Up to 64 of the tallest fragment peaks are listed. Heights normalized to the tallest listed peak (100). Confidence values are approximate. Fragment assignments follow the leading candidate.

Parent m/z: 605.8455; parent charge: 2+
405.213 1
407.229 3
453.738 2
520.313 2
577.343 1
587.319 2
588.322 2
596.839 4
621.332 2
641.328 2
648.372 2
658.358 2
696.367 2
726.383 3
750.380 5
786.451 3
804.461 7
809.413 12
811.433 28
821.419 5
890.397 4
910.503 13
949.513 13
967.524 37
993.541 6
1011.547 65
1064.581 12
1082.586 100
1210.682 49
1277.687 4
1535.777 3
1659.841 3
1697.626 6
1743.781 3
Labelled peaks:
407.23: y3 +YPK
520.31: y4 +I
648.37: y5 +Q
811.43: y6 +Y
910.50: y7 +V
1011.55: y8 +T
1082.59: y9 +A
804.46: b7
967.52: b8 +Y
1064.58: b9 +P
993.54: y8-H2O
786.45: b7-H2O
949.51: b8-H2O
596.84: p-H2O++
1210.68: p
405.21: internal YQI
Sequence: KATVYQIYPK
Reliability: near certain, 99%
Next best: none
Modifications: none
Molecular formula: C58H91N13O15
Theoretical neutral mass: 1209.6758 Da
Matched intensity: 85%
Bonds covered: 9 of 9
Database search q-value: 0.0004
Measured neutral mass: 1209.676 Da
Order not shown by the fragments: none

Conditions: The analysed material came from Clostridioides difficile 630. Bead-beating lysis, reduction/alkylation, Lys-C/trypsin digestion, C18 desalting, ZIC-HILIC fractionation into 10 fractions; nanoLC C18 (120 min gradient) on Apex Ultra 7 T FT-ICR, data-dependent MS/MS; 15N metabolic labelling of vegetative cells. Sample conditions: strain: 630; method: 15N metabolic labelling; ZIC-HILIC fractionation; nanoLC FT-ICR MS/MS. Protein cleavage by trypsin.